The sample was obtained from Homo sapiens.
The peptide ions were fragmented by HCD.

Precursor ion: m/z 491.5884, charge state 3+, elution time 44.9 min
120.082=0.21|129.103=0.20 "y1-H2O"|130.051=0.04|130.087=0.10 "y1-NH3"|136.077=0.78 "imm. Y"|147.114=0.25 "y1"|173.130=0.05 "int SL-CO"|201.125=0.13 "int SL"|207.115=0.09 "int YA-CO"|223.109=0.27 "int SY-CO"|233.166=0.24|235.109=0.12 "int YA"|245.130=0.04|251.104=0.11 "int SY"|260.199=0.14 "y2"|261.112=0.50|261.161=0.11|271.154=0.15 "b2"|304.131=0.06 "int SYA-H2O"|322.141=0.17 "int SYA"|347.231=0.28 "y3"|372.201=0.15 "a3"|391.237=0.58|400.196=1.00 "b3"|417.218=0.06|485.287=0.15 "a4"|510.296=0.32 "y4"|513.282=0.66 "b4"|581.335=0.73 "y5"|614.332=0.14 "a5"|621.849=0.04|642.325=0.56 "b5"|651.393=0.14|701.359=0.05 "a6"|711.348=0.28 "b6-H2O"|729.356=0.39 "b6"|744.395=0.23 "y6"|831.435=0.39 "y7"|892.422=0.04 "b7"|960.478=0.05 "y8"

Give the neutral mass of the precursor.
1471.743 Da [(m/z − 1.00728) × 3].

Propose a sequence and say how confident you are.
RNELESYAYSLK
Confidence: 99%

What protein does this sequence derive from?
Endoplasmic reticulum chaperone BiP (HSPA5, P11021), residues 562 to 573.

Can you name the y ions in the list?
y1, y2, y3, y4, y5, y6, y7 and y8.

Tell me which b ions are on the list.
b2, b3, b4, b5, b6 and b7.